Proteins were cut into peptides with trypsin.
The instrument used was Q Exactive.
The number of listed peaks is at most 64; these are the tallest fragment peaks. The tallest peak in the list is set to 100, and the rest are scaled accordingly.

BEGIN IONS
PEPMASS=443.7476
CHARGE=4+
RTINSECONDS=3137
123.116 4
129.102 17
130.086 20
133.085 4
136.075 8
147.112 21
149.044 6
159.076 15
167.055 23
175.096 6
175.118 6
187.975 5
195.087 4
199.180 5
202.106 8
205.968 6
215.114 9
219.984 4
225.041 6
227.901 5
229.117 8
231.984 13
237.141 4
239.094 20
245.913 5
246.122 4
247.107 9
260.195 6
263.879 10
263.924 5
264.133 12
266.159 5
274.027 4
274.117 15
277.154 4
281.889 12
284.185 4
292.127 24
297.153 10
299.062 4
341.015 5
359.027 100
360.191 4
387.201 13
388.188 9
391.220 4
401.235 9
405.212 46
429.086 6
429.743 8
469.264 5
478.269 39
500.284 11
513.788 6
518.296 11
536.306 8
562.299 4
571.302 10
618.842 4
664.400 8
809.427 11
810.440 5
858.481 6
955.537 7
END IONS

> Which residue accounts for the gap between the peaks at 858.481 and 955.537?
For a gap of 97.056, the match is proline (P), with residue mass 97.053.

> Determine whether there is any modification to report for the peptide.
None.

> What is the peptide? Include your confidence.
QYIIIDAPGHKEFLK
Chance of being right: 0.99
Lower-ranked matches: none

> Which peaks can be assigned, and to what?
147.11 → y1
260.20 → y2
536.31 → y4
664.40 → y5
401.24 → y6++
858.48 → y7
429.74 → y7++
955.54 → y8
478.27 → y8++
513.79 → y9++
571.30 → y10++
292.13 → b2
405.21 → b3
518.30 → b4
618.84 → b11++
129.10 → y1-H2O
130.09 → y1-NH3
469.26 → y8-H2O++
562.30 → y10-H2O++
274.12 → b2-H2O
387.20 → b3-H2O
388.19 → b3-NH3
500.28 → b4-H2O
264.13 → a2
195.09 → GH internal
229.12 → ID internal
266.16 → HK internal
277.15 → YI internal
136.08 → imm(Y)

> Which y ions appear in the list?
y1, y2, y4, y5, y6, y7, y8, y9 and y10.

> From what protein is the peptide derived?
sulfate adenylyltransferase (cysNC, A0A0K2G723), residues 91 to 105.